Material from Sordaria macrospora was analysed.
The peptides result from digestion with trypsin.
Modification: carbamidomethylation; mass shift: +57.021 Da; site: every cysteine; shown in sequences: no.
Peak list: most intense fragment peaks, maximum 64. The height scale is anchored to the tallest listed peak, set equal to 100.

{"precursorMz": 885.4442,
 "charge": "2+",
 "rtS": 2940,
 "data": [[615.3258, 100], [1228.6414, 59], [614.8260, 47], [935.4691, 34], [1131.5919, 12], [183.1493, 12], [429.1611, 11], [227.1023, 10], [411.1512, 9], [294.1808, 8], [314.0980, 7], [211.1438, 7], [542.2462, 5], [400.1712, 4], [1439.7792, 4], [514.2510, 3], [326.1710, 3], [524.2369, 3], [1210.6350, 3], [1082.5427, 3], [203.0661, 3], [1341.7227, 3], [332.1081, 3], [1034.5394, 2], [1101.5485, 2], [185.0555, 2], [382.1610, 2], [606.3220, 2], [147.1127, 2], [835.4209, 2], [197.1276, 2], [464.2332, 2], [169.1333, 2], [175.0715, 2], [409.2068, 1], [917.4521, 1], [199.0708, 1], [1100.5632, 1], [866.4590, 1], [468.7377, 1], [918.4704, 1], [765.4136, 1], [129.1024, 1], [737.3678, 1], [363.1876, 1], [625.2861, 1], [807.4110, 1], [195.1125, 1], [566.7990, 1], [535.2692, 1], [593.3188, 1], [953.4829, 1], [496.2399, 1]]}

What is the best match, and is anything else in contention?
{"DSEPLPPVPTTTATSEK": "99%"}

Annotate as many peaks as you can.
y1-H2O (129.1024), y1 (147.1127), internal-PV-CO (169.1333), a2 (175.0715), internal-PL-CO (183.1493), b2-H2O (185.0555), internal-PP (195.1125), internal-PV (197.1276), b2 (203.0661), internal-PL (211.1438), internal-EP (227.1023), internal-PPV (294.1808), b3-H2O (314.0980), b3 (332.1081), y3 (363.1876), b4-H2O (411.1512), b4 (429.1611), y4 (464.2332), a5 (514.2510), b5-H2O (524.2369), y5 (535.2692), b5 (542.2462), y12++ (614.8260), y7 (737.3678), b8 (835.4209), y9-H2O (917.4521), y9 (935.4691), y10 (1034.5394), y11 (1131.5919), y12-H2O (1210.6350), y12 (1228.6414), y13 (1341.7227)

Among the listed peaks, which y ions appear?
y1, y3, y4, y5, y7, y9, y10, y11, y12 and y13.

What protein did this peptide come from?
DNA polymerase epsilon subunit D (SMACR_02803, A0A8S8ZXT3), residues 52 to 68.

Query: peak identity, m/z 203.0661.
The signal at m/z 203.0661 corresponds to b2, namely the first 2 residues (DS), charge 1+.